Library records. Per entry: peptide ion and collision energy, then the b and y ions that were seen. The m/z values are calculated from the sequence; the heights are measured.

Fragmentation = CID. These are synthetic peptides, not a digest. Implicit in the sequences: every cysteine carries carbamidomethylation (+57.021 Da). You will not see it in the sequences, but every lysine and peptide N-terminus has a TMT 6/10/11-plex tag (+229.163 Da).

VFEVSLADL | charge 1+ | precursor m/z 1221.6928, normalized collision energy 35
-----
'476.307','50' [b2]
'605.350','250' [b3]
'704.418','270' [b4]
'791.450','250' [b5]
'904.534','270' [b6]
'975.571','610' [b7]
'1090.598','1000' [b8]
-----

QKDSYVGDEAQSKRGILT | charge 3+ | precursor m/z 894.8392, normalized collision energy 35
-----
'358.229','51' [b1]
'415.760','253' [b3++]
'458.811','13' [y6++]
'459.276','51' [b4++]
'502.327','38' [y7++]
'540.808','89' [b5++]
'559.356','76' [y5]
'566.356','38' [y8++]
'590.342','127' [b6++]
'601.875','431' [y9++]
'666.396','1000' [y10++]
'676.367','456' [b8++]
'715.487','76' [b2]
'723.909','38' [y11++]
'740.888','165' [b9++]
'752.420','114' [y12++]
'776.406','127' [b10++]
'801.954','215' [y13++]
'830.514','924' [b3]
'840.436','202' [b11++]
'883.486','89' [y14++]
'883.952','25' [b12++]
'916.614','25' [y6]
'917.546','89' [b4]
'927.002','987' [y15++]
'984.515','101' [y16++]
'1003.646','76' [y7]
'1062.581','76' [b13++]
'1080.609','76' [b5]
'1131.705','51' [y8]
'1140.631','25' [b14++]
'1163.144','127' [y17++]
'1169.142','13' [b15++]
'1179.677','89' [b6]
'1202.742','101' [y9]
'1225.684','38' [b16++]
'1236.699','51' [b7]
'1331.784','127' [y10]
'1351.726','696' [b8]
'1446.811','13' [y11]
'1480.768','114' [b9]
'1503.833','51' [y12]
'1551.806','13' [b10]
'1602.901','13' [y13]
'1679.864','13' [b11]
'1852.997','76' [y15]
-----

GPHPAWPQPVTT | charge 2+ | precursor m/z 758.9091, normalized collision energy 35
-----
'221.113','10' [y2]
'287.192','10' [b1]
'417.234','290' [y4]
'438.240','80' [b6++]
'486.766','20' [b7++]
'521.303','310' [b3]
'545.293','10' [y5]
'550.796','510' [b8++]
'599.322','110' [b9++]
'642.346','510' [y6]
'648.856','850' [b10++]
'689.393','240' [b5]
'699.380','610' [b11++]
'828.425','140' [y7]
'875.473','1000' [b6]
'972.525','40' [b7]
'996.515','190' [y9]
'1100.584','620' [b8]
'1296.705','30' [b10]
-----

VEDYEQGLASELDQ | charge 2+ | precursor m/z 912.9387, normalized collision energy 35
-----
'262.103','40' [y2]
'329.239','20' [b1]
'375.187','160' [y3]
'458.281','40' [b2]
'504.230','80' [y4]
'573.308','120' [b3]
'591.262','410' [y5]
'662.299','480' [y6]
'736.371','160' [b4]
'775.383','60' [y7]
'832.405','250' [y8]
'865.414','300' [b5]
'960.463','210' [y9]
'993.473','340' [b6]
'1050.494','130' [b7]
'1089.506','100' [y10]
'1163.578','1000' [b8]
'1234.615','970' [b9]
'1252.569','30' [y11]
'1321.647','210' [b10]
'1367.596','30' [y12]
'1450.690','360' [b11]
'1496.639','30' [y13]
'1563.774','210' [b12]
'1678.801','120' [b13]
-----

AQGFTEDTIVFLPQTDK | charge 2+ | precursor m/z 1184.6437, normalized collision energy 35
-----
'376.276','170' [y1]
'429.266','40' [b2]
'491.303','30' [y2]
'592.350','50' [y3]
'633.356','60' [b4]
'720.409','30' [y4]
'734.403','30' [b5]
'817.462','1000' [y5]
'817.946','380' [y12++]
'863.446','130' [b6]
'930.546','300' [y6]
'978.473','490' [b7]
'1077.614','330' [y7]
'1079.521','210' [b8]
'1176.683','140' [y8]
'1192.605','170' [b9]
'1289.767','60' [y9]
'1291.673','440' [b10]
'1390.814','240' [y10]
'1438.742','420' [b11]
'1505.841','60' [y11]
'1551.826','560' [b12]
'1634.884','30' [y12]
'1735.932','40' [y13]
'1776.937','20' [b14]
'1940.021','20' [y15]
'1993.012','90' [b16]
-----

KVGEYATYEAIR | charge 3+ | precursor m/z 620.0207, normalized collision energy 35
-----
'175.119','32' [y1]
'288.203','21' [y2]
'294.218','128' [b1++]
'343.752','96' [b2++]
'359.240','362' [y3]
'372.263','149' [b3++]
'436.784','819' [b4++]
'488.283','74' [y4]
'518.316','319' [b5++]
'553.834','532' [b6++]
'586.783','21' [y10++]
'587.428','128' [b1]
'604.358','458' [b7++]
'651.346','138' [y5]
'685.890','223' [b8++]
'686.497','234' [b2]
'743.518','21' [b3]
'750.411','1000' [b9++]
'752.394','266' [y6]
'785.930','670' [b10++]
'823.431','245' [y7]
'842.472','287' [b11++]
'872.561','53' [b4]
'986.494','223' [y8]
'1035.624','21' [b5]
'1106.661','43' [b6]
'1115.537','43' [y9]
'1172.558','138' [y10]
'1207.709','21' [b7]
'1271.627','85' [y11]
-----

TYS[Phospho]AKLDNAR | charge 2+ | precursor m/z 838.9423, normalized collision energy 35
-----
'246.156','40' [y2]
'331.218','90' [b1]
'360.199','1000' [y3]
'473.288','50' [y6++]
'475.226','150' [y4]
'494.281','160' [b2]
'508.806','30' [y7++]
'545.291','30' [b5++]
'588.310','220' [y5]
'592.305','30' [y8++]
'601.833','40' [b6++]
'659.346','60' [b7++]
'661.280','20' [b3]
'673.837','40' [y9++]
'716.368','40' [b8++]
'732.317','20' [b4]
'751.886','100' [b9++]
'945.568','200' [y6]
'1016.605','790' [y7]
'1089.575','160' [b5]
'1183.603','50' [y8]
'1202.659','140' [b6]
'1317.686','810' [b7]
'1346.667','20' [y9]
'1431.729','60' [b8]
'1502.766','60' [b9]
-----

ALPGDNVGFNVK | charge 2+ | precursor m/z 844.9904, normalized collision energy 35
-----
'301.207','200' [b1]
'376.276','120' [y1]
'414.291','390' [b2]
'475.344','50' [y2]
'568.366','20' [b4]
'589.387','90' [y3]
'638.348','90' [y10++]
'683.393','560' [b5]
'694.890','100' [y11++]
'736.456','50' [y4]
'793.477','230' [y5]
'797.435','70' [b6]
'892.545','80' [y6]
'896.504','90' [b7]
'953.525','30' [b8]
'1006.588','680' [y7]
'1100.594','50' [b9]
'1121.615','30' [y8]
'1178.637','50' [y9]
'1214.637','60' [b10]
'1275.689','1000' [y10]
'1313.705','100' [b11]
'1388.774','100' [y11]
-----

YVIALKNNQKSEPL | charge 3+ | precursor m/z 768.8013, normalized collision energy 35
-----
'393.234','429' [b1]
'492.302','429' [b2]
'573.886','214' [b6++]
'605.386','429' [b3]
'630.908','286' [b7++]
'676.423','357' [b4]
'687.929','357' [b8++]
'751.958','214' [b9++]
'758.448','71' [y9++]
'789.507','214' [b5]
'802.487','214' [y5]
'814.990','286' [y10++]
'850.509','571' [y11++]
'907.051','643' [y12++]
'930.546','286' [y6]
'956.585','714' [y13++]
'974.103','143' [b11++]
'1038.625','1000' [b12++]
'1044.589','143' [y7]
'1158.632','214' [y8]
-----